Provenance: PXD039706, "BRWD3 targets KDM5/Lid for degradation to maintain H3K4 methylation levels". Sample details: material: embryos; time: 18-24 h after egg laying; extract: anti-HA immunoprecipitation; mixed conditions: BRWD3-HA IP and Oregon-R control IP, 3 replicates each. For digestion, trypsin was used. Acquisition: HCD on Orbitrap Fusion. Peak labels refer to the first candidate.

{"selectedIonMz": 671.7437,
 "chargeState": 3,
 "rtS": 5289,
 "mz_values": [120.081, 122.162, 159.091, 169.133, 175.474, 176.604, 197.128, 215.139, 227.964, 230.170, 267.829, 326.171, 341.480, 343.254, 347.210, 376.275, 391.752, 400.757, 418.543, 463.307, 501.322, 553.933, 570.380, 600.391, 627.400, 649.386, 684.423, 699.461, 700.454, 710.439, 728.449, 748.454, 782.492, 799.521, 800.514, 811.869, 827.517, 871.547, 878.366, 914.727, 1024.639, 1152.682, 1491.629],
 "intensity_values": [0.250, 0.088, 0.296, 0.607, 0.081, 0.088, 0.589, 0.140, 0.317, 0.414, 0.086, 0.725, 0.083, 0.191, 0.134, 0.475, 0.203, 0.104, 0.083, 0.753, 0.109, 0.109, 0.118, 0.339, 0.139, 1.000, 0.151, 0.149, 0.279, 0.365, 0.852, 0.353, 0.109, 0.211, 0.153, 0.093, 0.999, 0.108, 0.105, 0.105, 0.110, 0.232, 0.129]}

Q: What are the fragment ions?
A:
imm. W 159.091
int(VP-28) 169.133
int(VP) 197.128
whole tag 230.170
int(PVE) 326.171
b1 343.254
y1 376.275
y2 463.307
b3 570.380
b4 627.400
y3 649.386
a5 700.454
b5-18 710.439
b5 728.449
y4 748.454
a6 799.521
b6 827.517
b9 1152.682

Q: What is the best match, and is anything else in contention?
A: [TMT6plex]-LINGTVPVEIVWSK[TMT6plex] - 99%

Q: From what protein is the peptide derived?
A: Bifunctional glutamate/proline--tRNA ligase (GluProRS, P28668), residues 22 to 35.

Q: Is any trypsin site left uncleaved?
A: No site was missed.

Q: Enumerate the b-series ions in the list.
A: b1, b3, b4, b5, b6 and b9.

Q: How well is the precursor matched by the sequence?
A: The expected m/z is 671.7431, making the error +0.8 ppm.